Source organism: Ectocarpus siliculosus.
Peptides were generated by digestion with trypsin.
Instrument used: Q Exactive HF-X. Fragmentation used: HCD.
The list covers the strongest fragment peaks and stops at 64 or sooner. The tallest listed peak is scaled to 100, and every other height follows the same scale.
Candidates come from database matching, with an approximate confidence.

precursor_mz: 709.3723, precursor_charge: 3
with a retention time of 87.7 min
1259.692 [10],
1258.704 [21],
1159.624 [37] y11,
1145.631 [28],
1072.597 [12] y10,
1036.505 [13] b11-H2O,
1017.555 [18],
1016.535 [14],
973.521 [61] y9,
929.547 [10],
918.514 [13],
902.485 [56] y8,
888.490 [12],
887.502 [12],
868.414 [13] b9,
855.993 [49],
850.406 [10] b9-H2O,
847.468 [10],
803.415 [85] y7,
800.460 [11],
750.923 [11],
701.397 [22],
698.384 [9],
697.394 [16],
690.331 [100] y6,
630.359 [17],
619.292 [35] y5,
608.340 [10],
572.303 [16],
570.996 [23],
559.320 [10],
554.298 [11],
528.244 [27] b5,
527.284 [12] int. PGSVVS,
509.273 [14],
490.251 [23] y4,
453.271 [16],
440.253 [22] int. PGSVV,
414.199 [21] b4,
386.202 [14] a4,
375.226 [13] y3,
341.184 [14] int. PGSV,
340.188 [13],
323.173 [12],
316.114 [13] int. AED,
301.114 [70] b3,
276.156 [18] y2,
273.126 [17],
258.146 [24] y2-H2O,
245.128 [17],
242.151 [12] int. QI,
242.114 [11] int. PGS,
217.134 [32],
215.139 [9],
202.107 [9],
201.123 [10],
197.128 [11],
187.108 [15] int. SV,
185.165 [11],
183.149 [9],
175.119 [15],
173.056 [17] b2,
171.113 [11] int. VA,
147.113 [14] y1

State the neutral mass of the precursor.
With 1.00728 as the proton mass, (m/z − 1.00728) × 3 = 2125.095 Da.

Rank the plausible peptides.
GDQINPGSVVSVAVLAEDVEK (99%)

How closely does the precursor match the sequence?
Taking 709.3707 as the calculated m/z, the error equals +2.3 ppm.

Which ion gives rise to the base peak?
The annotation at m/z 690.331 is y6, which stands for the last 6 residues (AEDVEK), charge 1+.

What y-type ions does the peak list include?
y1, y2, y3, y4, y5, y6, y7, y8, y9, y10 and y11.